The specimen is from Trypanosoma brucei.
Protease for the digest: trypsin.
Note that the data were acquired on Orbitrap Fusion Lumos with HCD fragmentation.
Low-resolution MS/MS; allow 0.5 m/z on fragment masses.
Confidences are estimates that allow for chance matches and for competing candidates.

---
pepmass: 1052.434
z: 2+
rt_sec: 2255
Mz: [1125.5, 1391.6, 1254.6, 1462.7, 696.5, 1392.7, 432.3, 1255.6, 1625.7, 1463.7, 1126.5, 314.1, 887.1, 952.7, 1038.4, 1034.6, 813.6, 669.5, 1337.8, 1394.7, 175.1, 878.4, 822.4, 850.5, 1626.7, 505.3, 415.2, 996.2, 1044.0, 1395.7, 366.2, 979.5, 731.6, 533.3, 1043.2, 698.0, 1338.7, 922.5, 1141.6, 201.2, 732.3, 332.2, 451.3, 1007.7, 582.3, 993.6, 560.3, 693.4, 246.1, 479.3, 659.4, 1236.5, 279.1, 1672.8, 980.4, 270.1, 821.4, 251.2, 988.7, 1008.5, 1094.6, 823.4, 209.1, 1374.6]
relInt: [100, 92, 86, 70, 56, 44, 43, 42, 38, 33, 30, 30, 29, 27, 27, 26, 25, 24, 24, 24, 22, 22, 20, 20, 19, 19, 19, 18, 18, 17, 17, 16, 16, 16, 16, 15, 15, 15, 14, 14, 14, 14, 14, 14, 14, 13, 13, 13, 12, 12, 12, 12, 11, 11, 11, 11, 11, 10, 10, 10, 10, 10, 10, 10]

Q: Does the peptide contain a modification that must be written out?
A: Reportable modification: yes; carbamidomethylation on C10, carbamidomethylation on C13 and carbamidomethylation on C16.

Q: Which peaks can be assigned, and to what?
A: 175.1: y1 | 201.2: b2 | 314.1: b3-H2O | 332.2: b3 | 415.2: y3-NH3 | 432.3: y3 | 451.3: a4 | 479.3: b4 | 533.3: y4 | 693.4: y5 | 696.5: y11 2+ | 813.6: y13 2+ | 821.4: y6 | 822.4: a7 | 850.5: b7 | 878.4: y7 | 887.1: y14 2+ | 952.7: y15 2+ | 979.5: b8 | 980.4: b8 isotope | 996.2: y16 2+ | 1038.4: y8 | 1125.5: y9 | 1126.5: y9 isotope | 1236.5: y10-H2O | 1254.6: y10 | 1255.6: y10 isotope | 1391.6: y11 | 1392.7: y11 isotope | 1394.7: b12-NH3 | 1395.7: b12-NH3 isotope | 1462.7: y12 | 1463.7: y12 isotope | 1625.7: y13 | 1626.7: y13 isotope | 1672.8: b14

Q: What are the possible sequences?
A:
1. LSMFYAHESC[+57.0215]GQC[+57.0215]TPC[+57.0215]R, 0.99

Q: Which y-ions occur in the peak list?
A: y1, y3, y4, y5, y6, y7, y8, y9, y10, y11, y12, y13, y14, y15 and y16.